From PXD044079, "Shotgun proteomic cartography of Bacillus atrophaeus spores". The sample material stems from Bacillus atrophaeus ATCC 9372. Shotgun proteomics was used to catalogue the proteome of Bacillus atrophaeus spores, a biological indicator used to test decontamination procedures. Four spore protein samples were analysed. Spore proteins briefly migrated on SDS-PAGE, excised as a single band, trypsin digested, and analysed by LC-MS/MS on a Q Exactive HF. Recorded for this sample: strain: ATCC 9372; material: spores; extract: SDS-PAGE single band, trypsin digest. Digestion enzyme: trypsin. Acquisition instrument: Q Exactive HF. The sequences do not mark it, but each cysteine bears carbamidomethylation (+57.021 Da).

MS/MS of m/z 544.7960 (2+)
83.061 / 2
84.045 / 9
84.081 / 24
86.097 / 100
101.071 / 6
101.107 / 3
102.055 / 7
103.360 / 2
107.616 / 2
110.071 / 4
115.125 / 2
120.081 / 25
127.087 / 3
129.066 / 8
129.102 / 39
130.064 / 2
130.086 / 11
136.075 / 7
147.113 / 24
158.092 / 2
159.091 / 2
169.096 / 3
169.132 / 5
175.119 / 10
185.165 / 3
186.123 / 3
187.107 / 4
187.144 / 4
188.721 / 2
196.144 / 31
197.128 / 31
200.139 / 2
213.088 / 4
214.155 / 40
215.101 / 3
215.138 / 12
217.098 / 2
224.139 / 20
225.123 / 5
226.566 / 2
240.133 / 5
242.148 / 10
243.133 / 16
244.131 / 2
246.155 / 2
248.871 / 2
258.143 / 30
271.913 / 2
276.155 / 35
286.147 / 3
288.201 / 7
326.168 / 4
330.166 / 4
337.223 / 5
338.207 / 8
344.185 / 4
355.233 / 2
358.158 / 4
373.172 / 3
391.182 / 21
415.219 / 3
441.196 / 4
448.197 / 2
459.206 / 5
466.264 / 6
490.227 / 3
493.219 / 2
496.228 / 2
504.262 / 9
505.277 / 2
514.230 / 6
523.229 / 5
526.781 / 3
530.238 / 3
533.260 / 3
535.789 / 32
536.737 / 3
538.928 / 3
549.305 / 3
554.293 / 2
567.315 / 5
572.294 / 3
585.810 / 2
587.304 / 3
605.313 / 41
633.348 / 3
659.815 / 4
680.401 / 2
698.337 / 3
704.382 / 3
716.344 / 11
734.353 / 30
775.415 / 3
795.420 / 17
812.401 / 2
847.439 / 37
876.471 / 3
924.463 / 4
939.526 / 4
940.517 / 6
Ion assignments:
147.113 → y1 +K
276.155 → y2 +E
391.182 → y3 +D
504.262 → y4 +I
605.313 → y5 +T
734.353 → y6 +E
847.439 → y7 +L
242.148 → b2 +QI
355.233 → b3 +L
129.102 → y1-H2O
130.086 → y1-NH3
258.143 → y2-H2O
373.172 → y3-H2O
587.304 → y5-H2O
716.344 → y6-H2O
415.219 → y7-H2O++
224.139 → b2-H2O
225.123 → b2-NH3
337.223 → b3-H2O
338.207 → b3-NH3
466.264 → b4-H2O
567.315 → b5-H2O
680.401 → b6-H2O
795.420 → b7-H2O
924.463 → b8-H2O
101.071 → a1
214.155 → a2
535.789 → precursor-H2O++
187.144 → int(TI-CO)
197.128 → int(TI-H2O)
215.138 → int(TI)
243.133 → int(LE)
330.166 → int(TID)
358.158 → int(IDE)
459.206 → int(ETID)
84.045 → imm(E-H2O)
84.081 → imm(K-NH3)
86.097 → imm(L/I)
101.107 → imm(K)
102.055 → imm(E)
Sequences that fit:
* QILETIDEK - 0.99
Calculated mass: 1087.5761 Da; Precursor error: +1.2 ppm; Backbone bonds with an ion: 7 of 8; Precursor neutral mass: 1087.577 Da